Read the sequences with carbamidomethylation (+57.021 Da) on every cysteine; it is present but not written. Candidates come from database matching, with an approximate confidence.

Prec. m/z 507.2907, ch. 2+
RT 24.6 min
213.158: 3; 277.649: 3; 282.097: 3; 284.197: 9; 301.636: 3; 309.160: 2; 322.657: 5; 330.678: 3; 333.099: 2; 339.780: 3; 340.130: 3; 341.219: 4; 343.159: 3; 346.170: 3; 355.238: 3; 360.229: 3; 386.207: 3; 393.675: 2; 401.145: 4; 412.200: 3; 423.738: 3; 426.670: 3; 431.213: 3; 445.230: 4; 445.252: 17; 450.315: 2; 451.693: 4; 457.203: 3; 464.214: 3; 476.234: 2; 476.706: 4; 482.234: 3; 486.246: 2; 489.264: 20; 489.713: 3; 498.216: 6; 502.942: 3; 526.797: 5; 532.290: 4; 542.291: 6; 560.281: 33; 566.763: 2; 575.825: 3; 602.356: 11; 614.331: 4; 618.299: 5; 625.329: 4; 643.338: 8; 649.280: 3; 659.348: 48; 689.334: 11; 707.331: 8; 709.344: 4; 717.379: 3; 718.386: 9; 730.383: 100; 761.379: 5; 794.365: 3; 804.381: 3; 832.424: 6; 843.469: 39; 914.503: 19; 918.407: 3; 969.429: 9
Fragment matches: 284.197 b3; 343.159 int(VDQ); 355.238 b4; 445.252 y4; 560.281 y5; 659.348 y6; 730.383 y7; 843.469 y8; 914.503 y9
Match: VAIAVDQAAR - confident
Elemental formula: C43H76N14O14; Explained intensity: 53%; Backbone bonds with an ion: 6 of 9; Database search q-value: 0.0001; Source protein: N-methylhydantoinase HyuB (CCNA_02454, A0A0H3C9T9); Position in protein: 934-943; Protein's organism: Caulobacter vibrioides; Residues whose order the peaks leave open: Q7-R10

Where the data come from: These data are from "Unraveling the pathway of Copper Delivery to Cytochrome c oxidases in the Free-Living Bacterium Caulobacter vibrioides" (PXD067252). The sample under study is from Caulobacter vibrioides NA1000. The sample: strain: NA1000; material: whole cells. The proteins were cleaved with trypsin. Mass spectrometer used: timsTOF Pro.